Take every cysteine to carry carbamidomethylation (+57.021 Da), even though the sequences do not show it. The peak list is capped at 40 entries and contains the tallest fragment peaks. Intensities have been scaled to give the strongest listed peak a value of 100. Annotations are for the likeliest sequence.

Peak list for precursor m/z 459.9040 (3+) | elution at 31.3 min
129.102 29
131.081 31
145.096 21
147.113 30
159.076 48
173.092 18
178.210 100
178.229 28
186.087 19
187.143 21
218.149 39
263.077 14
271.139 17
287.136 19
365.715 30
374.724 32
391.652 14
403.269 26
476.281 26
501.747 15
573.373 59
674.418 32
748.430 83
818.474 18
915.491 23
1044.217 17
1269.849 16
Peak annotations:
147.113: y1
218.149: y2
573.373: y4
674.418: y5
818.474: y7
159.076: b2
287.136: b3
129.102: y1-18
915.491: y8-18
131.081: a2
Peptide matches:
- TGQSADSGTIK[+114.0429]AK - very strong
Modifications: a diglycine remnant of ubiquitin on K11; Theoretical neutral mass: 1376.6896 Da; Share of listed intensity explained: 40%; Bonds covered: 7 of 12; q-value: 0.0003; Source protein: Golgi-associated PDZ and coiled-coil motif-containing protein (GOPC, Q9HD26); Taxon: Homo sapiens; Neutral mass: 1376.690 Da

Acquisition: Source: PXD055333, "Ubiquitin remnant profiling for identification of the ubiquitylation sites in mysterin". Organism of origin: Homo sapiens. The digesting enzyme was trypsin. Mass spectrometer: Orbitrap Fusion Lumos. Fragmentation method: HCD.